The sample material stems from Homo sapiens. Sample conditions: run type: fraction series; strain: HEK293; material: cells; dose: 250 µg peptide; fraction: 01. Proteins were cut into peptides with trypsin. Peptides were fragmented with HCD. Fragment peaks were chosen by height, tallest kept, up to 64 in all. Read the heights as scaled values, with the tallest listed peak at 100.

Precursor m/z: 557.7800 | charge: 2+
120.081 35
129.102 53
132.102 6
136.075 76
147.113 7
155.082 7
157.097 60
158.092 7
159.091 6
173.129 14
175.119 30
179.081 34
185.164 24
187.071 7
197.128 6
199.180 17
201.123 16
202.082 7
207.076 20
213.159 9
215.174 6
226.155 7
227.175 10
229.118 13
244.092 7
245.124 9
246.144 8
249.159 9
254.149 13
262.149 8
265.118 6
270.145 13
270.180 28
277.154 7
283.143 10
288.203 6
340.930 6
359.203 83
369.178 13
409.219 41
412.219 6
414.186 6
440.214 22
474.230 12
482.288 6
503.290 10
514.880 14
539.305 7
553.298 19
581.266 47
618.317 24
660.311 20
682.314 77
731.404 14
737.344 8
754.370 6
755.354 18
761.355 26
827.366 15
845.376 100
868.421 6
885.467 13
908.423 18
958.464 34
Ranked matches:
- (carb)-LLYTGDFSR	99%
Chemical formula: C50H75N13O16
Theoretical neutral mass: 1113.5455 Da
Precursor mass error: -0.0 ppm
Source protein: Cleavage and polyadenylation specificity factor subunit 3 (CPSF3, Q9UKF6)
Position in protein: 174-182
Organism: Homo sapiens
Precursor neutral mass: 1113.545 Da
Marked peaks: 175.119: y1; 262.149: y2; 409.219: y3; 581.266: y5; 682.314: y6; 845.376: y7; 958.464: y8; 157.097: b1; 270.180: b2; 158.092: y1-NH3; 245.124: y2-NH3; 827.366: y7-H2O; 414.186: y7-H2O++; 129.102: a1; 249.159: internal-LY-CO; 265.118: internal-YT; 277.154: internal-LY; 120.081: F immonium; 136.075: Y immonium